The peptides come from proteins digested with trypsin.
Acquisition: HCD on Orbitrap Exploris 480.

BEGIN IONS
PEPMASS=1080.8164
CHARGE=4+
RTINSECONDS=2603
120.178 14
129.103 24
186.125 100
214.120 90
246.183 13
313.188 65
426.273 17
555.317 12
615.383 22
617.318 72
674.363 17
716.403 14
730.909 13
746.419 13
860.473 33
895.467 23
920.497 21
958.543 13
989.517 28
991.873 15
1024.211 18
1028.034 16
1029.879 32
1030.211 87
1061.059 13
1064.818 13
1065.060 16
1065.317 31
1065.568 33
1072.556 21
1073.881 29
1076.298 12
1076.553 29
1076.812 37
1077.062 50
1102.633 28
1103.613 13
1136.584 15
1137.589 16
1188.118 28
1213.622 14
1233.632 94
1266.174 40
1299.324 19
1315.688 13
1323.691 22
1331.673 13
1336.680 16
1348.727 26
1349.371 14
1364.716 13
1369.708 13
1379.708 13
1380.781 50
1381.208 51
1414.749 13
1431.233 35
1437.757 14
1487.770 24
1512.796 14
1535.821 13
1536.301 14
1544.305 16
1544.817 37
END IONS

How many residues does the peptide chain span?
The peptide has 39 residues.

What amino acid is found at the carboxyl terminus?
K = lysine.

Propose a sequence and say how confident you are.
NVVLEKKFGSPM(+15.99)ITNDGVTIAREIELTDPFENMGAQLVK
Confidence: confident, 99%
Alternative assignments: -

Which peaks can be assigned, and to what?
y2 246.183
y6 615.383
y7 746.419
y8 860.473
y9 989.517
y10 1136.584
y11 1233.632
y11^2+ 617.318
y20^2+ 1137.589
y21^2+ 1188.118
y23^2+ 1266.174
y24^2+ 1323.691
y26^2+ 1431.233
y27^2+ 1487.770
y36^3+ 1336.680
y37^3+ 1369.708
b2 214.120
b3 313.188
b4 426.273
b5 555.317
b10 1102.633
b16^2+ 895.467
b25^2+ 1379.708
b28^2+ 1544.305
b28^3+ 1029.879
y1-H2O 129.103
y19-NH3^2+ 1072.556
b28-NH3^2+ 1535.821
a2 186.125
p-CH4SO^4+ 1064.818
p-H2O^4+ 1076.298
p-NH3^4+ 1076.553
b28^3+ 13C 1030.211
p-CH4SO^4+ 13C 1065.060
p-CH4SO^4+ 13C2 1065.317
p-CH4SO^4+ 13C3 1065.568
p-NH3^4+ 13C 1076.812
p-NH3^4+ 13C2 1077.062
b28^2+ 13C 1544.817

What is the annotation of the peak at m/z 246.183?
The peak at m/z 246.183 comes from y2, that is, the last 2 residues (VK), charge 1+.